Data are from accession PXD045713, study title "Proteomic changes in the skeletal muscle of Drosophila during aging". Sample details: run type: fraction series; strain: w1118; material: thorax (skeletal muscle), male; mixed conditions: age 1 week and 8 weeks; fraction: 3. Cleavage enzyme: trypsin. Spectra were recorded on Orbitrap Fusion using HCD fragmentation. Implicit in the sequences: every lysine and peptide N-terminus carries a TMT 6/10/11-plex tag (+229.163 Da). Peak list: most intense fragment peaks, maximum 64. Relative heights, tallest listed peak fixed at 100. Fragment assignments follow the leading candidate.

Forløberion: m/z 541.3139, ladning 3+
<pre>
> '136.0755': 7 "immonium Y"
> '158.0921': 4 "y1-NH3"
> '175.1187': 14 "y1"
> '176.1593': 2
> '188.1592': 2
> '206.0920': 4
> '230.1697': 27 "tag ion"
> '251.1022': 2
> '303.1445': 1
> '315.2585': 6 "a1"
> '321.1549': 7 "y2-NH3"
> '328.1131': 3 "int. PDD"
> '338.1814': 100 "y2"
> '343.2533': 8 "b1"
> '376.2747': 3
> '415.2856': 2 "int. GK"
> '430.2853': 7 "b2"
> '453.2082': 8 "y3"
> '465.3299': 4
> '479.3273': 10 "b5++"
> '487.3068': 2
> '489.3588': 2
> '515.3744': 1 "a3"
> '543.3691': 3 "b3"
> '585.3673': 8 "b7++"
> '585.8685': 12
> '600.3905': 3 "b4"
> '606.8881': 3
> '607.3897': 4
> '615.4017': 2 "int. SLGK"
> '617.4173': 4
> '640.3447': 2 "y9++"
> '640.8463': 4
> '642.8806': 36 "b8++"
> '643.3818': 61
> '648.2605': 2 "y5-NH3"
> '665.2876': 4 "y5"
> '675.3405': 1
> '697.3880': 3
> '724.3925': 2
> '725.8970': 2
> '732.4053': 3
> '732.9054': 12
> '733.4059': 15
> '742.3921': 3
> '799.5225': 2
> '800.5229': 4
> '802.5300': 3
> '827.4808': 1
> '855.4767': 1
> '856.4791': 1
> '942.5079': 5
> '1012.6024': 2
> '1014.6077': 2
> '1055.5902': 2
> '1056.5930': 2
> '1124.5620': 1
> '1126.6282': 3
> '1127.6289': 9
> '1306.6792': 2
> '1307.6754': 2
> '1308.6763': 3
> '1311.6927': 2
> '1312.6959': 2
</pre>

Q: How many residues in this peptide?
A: Length: 10 residues.

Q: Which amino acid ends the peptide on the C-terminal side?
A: R (arginine).

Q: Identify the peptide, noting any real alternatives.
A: LSLGKPDDYR - secure

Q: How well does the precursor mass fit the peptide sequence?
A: The expected m/z is 541.3153, making the error -2.6 ppm.

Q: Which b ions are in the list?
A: b1, b2, b3, b4, b5, b7 and b8.